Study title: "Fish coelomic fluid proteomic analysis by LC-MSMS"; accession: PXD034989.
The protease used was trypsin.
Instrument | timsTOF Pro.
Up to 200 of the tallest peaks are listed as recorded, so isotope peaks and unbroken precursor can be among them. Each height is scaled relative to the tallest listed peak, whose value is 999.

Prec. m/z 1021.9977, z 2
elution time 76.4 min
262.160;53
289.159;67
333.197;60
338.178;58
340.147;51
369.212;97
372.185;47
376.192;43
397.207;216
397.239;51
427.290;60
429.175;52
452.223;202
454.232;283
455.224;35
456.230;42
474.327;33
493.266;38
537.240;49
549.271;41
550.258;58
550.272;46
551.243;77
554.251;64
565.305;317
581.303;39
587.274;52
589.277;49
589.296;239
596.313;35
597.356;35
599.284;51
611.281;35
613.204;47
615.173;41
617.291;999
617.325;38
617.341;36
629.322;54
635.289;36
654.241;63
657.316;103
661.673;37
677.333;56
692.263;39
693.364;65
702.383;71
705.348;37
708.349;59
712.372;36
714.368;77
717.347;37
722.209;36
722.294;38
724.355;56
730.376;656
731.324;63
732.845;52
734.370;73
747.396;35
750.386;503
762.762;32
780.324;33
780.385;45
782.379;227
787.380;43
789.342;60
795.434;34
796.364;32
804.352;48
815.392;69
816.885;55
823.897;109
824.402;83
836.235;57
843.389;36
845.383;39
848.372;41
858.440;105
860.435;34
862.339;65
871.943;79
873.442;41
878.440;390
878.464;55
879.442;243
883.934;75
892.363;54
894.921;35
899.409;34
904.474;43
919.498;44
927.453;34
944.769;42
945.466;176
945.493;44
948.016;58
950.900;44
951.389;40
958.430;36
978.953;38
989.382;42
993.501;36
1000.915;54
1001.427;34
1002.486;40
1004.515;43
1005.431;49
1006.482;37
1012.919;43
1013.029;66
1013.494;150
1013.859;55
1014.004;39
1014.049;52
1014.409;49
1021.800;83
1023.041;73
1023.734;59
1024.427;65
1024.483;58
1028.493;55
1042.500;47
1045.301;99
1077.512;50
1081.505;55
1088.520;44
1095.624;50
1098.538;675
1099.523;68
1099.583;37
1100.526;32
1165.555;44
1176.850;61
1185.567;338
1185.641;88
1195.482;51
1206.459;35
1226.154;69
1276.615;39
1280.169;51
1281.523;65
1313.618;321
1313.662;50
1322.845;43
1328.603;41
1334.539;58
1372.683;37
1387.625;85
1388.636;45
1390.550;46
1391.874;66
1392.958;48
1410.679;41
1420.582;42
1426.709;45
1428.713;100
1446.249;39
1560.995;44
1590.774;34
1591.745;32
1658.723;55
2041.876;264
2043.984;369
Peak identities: 338.178 (y2 +YR); 452.223 (y3 +N); 565.305 (y4 +L); 693.364 (y5 +Q); 750.386 (y6 +G); 878.440 (y7 +Q); 1098.538 (y9 +GY); 1185.567 (y10 +S); 1313.618 (y11 +Q); 657.316 (y11^2+); 1426.709 (y12 +L); 823.897 (y14^2+ +GY); 397.207 (b4); 454.232 (b5 +G); 617.291 (b6 +Y); 730.376 (b7 +L); 858.440 (b8 +Q); 945.466 (b9 +S); 1002.486 (b10 +G); 1165.555 (b11 +Y); 1591.745 (b15); 1024.483 (y8-NH3); 1081.505 (y9-NH3); 705.348 (y12-NH3^2+); 815.392 (y14-NH3^2+); 871.943 (y15-NH3^2+); 599.284 (b6-H2O); 712.372 (b7-H2O); 927.453 (b9-H2O); 369.212 (a4); 589.296 (a6); 702.383 (a7); 1013.494 (p-NH3^2+); 824.402 (y14^2+ 13C); 879.442 (y7 13C); 1014.004 (p-NH3^2+ 13C)
Ranked matches:
#1 [-17.0265]-QTAIGYLQSGYQGQLNYR (firm)
Monoisotopic mass: 2041.9858 Da
Intensity explained: 50%
Bond coverage: 13 of 17
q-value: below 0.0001
Order taken from the database: Q1-I4, Y17-R18